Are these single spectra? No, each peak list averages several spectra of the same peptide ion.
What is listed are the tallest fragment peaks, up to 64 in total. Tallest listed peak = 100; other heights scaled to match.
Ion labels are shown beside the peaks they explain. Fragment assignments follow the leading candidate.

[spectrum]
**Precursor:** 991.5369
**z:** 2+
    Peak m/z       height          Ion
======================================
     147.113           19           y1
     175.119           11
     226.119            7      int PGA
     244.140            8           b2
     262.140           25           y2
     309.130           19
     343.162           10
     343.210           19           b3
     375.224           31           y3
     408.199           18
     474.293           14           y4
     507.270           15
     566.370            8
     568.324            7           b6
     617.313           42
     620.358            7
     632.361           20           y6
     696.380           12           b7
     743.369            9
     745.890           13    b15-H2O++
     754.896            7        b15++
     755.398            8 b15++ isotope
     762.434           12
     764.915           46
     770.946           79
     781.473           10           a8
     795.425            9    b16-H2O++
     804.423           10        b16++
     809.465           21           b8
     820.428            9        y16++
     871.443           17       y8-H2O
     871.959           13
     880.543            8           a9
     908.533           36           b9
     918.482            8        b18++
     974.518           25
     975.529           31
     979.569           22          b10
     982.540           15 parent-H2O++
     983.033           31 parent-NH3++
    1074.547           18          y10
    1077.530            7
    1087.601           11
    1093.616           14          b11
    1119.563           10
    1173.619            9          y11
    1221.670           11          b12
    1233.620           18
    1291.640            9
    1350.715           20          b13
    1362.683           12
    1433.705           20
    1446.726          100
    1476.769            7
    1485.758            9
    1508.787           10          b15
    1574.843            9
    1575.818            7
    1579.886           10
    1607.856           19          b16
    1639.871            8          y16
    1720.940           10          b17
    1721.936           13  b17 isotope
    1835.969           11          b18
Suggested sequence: SRVPGAQIVANQEGTVLDK 99%
Modifications: none; Elemental formula: C84H144N26O29; Share of listed intensity explained: 48%; Protein's organism: Escherichia coli; Residues whose order the peaks leave open: S1-R2, P4-A6, G14-T15

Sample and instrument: Sample species: Escherichia coli. Dissociation method: HCD.